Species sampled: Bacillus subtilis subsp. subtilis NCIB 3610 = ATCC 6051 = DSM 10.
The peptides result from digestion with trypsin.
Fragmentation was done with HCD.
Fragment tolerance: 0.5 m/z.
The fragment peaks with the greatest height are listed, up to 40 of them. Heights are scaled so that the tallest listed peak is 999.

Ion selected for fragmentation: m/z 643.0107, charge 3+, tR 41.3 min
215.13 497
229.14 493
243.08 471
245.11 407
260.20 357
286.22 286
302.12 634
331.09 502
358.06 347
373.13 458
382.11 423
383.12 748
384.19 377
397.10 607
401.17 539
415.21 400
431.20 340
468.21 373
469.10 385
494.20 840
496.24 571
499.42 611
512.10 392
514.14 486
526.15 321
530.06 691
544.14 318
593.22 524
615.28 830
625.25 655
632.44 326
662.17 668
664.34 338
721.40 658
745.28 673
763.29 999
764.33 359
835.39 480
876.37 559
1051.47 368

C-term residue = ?
That is lysine (K).

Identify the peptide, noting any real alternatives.
KGLEAYTLTDNGAVYAIK [99%]

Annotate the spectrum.
763.29 -> b7 | 494.20 -> y4 | 745.28 -> b7-H2O | 662.17 -> b6 | 721.40 -> y7 | 876.37 -> b8 | 593.22 -> y5 | 331.09 -> y3 | 835.39 -> y8 | 382.11 -> b7²⁺ | 1051.47 -> y10 | 764.33 -> b7 isotope | 260.20 -> y2 | 664.34 -> y6 | 632.44 -> b12²⁺ | 526.15 -> y10²⁺

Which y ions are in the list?
y2, y3, y4, y5, y6, y7, y8 and y10.